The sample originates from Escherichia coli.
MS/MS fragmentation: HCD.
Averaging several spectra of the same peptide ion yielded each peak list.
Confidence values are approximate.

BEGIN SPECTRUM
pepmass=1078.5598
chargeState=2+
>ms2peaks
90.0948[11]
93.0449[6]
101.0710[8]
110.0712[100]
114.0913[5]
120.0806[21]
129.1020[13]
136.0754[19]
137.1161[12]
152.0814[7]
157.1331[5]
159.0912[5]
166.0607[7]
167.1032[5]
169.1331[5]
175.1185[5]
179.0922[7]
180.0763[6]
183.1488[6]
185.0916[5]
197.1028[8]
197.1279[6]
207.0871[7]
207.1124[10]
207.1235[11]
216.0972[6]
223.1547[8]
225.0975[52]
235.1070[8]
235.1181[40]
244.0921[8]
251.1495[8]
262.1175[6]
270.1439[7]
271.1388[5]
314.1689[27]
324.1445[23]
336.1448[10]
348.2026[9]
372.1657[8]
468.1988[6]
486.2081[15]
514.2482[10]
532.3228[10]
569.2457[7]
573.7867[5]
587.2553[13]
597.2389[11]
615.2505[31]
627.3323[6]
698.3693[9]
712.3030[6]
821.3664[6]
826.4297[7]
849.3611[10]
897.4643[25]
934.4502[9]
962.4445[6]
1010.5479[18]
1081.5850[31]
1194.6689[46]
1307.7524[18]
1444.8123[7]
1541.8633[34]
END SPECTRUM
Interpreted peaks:
* 101.07 = immonium Q
* 110.07 = immonium H
* 120.08 = immonium F
* 197.10 = a2
* 207.09 = b2-H2O
* 207.11 = int. SF-CO
* 207.12 = int. PH-CO
* 216.10 = int. NE-CO
* 223.15 = int. HI-CO
* 225.10 = b2
* 235.11 = int. SF
* 235.12 = int. PH
* 244.09 = int. NE
* 251.15 = int. HI
* 262.12 = int. FN
* 271.14 = int. AQA
* 314.17 = y2
* 348.20 = int. PHI
* 372.17 = b3
* 468.20 = b4-H2O
* 486.21 = b4
* 514.25 = y4
* 532.32 = int. PHILA
* 573.79 = b10++
* 587.26 = a5
* 597.24 = b5-H2O
* 615.25 = b5
* 627.33 = y5
* 698.37 = y6
* 712.30 = b6
* 821.37 = a7
* 826.43 = y7
* 849.36 = b7
* 897.46 = y8
* 934.45 = a8
* 962.44 = b8
* 1010.55 = y9
* 1081.59 = y10
* 1194.67 = y11
* 1307.75 = y12
* 1444.81 = y13
* 1541.86 = y14
Rank 1: HSFNEPHILAIAQAIAEER(+10) [99%]
Formula: C89[13C]6H148N24[15N]4O29
Theoretical neutral mass: 2155.1050 Da
Matched intensity: 79%
Bonds covered: 15 of 18
Residues the ladder does not order: H1-S2, A16-E17, E18-R19